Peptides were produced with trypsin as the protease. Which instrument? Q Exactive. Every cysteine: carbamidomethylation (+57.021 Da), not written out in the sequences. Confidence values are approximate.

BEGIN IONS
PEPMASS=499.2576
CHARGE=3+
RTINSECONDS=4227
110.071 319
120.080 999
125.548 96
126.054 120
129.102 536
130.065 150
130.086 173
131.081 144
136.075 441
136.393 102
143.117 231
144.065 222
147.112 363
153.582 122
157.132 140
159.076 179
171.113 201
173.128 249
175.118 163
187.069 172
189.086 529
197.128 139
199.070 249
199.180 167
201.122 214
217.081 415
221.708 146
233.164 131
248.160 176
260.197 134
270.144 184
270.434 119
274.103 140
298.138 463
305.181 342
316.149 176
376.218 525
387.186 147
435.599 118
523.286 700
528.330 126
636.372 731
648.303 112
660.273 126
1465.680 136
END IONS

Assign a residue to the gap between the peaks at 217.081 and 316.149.
Gap of 99.068 observed, consistent with residue mass 99.068 for valine (V).

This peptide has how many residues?
A total of 15 residues.

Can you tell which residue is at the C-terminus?
Lysine (K)

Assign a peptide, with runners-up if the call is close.
DTVASGESILFAGTK (0.99)

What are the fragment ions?
147.112: y1, 248.160: y2, 305.181: y3, 376.218: y4, 523.286: y5, 636.372: y6, 217.081: b2, 316.149: b3, 387.186: b4, 129.102: y1-H2O, 130.086: y1-NH3, 199.070: b2-H2O, 298.138: b3-H2O, 189.086: a2, 131.081: AS-CO internal, 143.117: VA-CO internal, 159.076: AS internal, 171.113: VA internal, 173.128: TV-CO internal, 187.069: GE internal, 201.122: TV internal, 274.103: SGE internal, 120.080: F immonium

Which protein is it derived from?
Small ribosomal subunit protein uS2 (rpsB, A0A0K2GB56), residues 59 to 73.

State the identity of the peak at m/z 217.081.
m/z 217.081: b2, the first 2 residues (DT), charge 1+.

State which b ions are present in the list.
b2, b3 and b4.